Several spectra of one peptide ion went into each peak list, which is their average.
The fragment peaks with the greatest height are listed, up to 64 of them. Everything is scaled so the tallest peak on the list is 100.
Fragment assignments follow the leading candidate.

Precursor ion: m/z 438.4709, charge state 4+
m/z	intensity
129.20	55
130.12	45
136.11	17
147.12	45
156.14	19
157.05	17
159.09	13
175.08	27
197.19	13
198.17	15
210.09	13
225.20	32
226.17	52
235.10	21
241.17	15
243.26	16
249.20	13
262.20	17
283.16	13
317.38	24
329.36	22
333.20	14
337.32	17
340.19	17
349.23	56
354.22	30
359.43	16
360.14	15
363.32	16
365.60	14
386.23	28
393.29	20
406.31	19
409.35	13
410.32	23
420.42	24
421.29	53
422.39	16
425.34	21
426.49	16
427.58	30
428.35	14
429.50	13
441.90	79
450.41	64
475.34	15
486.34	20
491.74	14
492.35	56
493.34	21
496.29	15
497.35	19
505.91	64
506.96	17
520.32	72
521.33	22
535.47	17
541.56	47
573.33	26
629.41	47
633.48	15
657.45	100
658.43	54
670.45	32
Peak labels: 129.20 [a1 or y1-H2O]; 136.11 [imm. Y]; 147.12 [y1]; 241.17 [b2-NH3]; 262.20 [y2]; 329.36 [b5^2]; 349.23 [y3]; 393.29 [a3]; 421.29 [b3]; 422.39 [b3 13C]; 441.90 [b7^2]; 486.34 [y4]; 505.91 [b8^2]; 520.32 [b4]; 521.33 [b4 13C]; 541.56 [b9^2]; 573.33 [y5]; 633.48 [b11^2]; 657.45 [b5]; 658.43 [b5 13C]; 670.45 [y6]
Call: RTYVHPQQAPSHSDK
Confidence: 0.99
Formula: C75H115N25O24
Share of listed intensity explained: 47%
Bonds covered: 11 of 14
Order not fixed by the main ion series: R1-Y3, P6-Q7

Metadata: The sample was taken from Zea mays. For these spectra the fragmentation method was HCD. The fragment scans are low resolution (about ±0.5 m/z).